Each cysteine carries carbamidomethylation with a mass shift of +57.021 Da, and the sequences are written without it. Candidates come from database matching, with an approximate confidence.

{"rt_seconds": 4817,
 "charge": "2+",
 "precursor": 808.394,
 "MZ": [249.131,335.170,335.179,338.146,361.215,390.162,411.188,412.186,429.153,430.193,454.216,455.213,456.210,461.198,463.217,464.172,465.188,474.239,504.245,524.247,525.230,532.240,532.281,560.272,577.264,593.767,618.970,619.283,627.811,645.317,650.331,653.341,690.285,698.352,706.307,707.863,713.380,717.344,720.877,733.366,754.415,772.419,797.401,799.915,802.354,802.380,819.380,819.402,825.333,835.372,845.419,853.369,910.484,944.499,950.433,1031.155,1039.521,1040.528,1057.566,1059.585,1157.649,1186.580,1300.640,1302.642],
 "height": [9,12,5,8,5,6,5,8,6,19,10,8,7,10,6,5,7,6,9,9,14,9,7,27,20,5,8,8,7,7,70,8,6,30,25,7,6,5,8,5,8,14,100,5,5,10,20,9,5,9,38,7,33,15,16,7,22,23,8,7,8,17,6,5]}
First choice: SDINFELFPVFCK - 0.99
Modified residues: only the fixed ones
Intensity explained: 50%
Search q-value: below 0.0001
Source protein: Response regulator receiver protein (Fjoh_2083, A5FI58)
Organism: Flavobacterium johnsoniae
Observed mass: 1614.773 Da
Fragment assignments: y3 = 454.216, y5 = 650.331, y6 = 797.401, y7 = 910.484, y8 = 1039.521, y9 = 1186.580, y10 = 1300.640, b4 = 430.193, b5 = 577.264, b6 = 706.307, b7 = 819.380, y11-H2O²⁺ = 698.352, b4-H2O = 412.186, b7-NH3 = 802.354, int. INFE = 504.245, y8 M+1 = 1040.528

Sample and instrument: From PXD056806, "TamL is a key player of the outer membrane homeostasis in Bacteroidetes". Derived from Flavobacterium johnsoniae. Experimental condition: medium: CYE medium. The sample was digested using trypsin. The peptides were measured on timsTOF Pro.